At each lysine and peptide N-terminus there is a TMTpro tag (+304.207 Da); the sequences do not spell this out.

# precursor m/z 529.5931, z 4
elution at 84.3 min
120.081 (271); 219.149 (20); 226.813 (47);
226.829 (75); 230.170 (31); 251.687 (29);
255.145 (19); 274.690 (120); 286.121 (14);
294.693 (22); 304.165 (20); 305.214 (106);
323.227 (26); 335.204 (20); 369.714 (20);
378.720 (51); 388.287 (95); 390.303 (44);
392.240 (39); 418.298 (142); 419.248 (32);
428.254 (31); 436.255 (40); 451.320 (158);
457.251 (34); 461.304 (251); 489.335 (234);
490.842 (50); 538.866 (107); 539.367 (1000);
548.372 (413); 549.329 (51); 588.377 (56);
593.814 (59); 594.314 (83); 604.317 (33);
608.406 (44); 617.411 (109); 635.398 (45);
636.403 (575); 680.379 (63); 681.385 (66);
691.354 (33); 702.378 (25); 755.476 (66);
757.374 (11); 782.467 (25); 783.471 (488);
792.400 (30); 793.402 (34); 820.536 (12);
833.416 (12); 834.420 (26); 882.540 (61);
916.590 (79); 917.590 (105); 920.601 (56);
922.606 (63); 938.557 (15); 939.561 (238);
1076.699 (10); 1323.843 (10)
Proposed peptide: IAFFVGVPKPK
How sure: near certain
Competing matches: -
Modified residues: only the fixed ones | Share of listed intensity explained: 67% | Bonds covered: 10 of 10 | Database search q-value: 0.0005 | Measured neutral mass: 2114.343 Da
Fragment annotation: y4 2+ at 539.367, b3 at 636.403, b4 at 783.471, y2 at 548.372, F immonium at 120.081, b6 at 939.561, b2 at 489.335, y1 at 451.320, b1 at 418.298, y2 2+ at 274.690, y6 2+ at 617.411, whole tag at 305.214, a4 at 755.476, b5 at 882.540, y3 2+ at 490.842, a3 at 608.406, a1 at 390.303, internal FVG at 304.165

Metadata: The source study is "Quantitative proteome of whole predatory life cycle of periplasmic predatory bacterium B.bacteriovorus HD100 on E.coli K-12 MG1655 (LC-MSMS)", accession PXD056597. Species sampled: Bdellovibrio bacteriovorus HD100. Experimental condition: strain: HD100 and K-12 MG1655; material: cell pellet; genotype: wild type; medium: Ca/HEPES buffer. Cleaved with trypsin. Run on Orbitrap Fusion Lumos.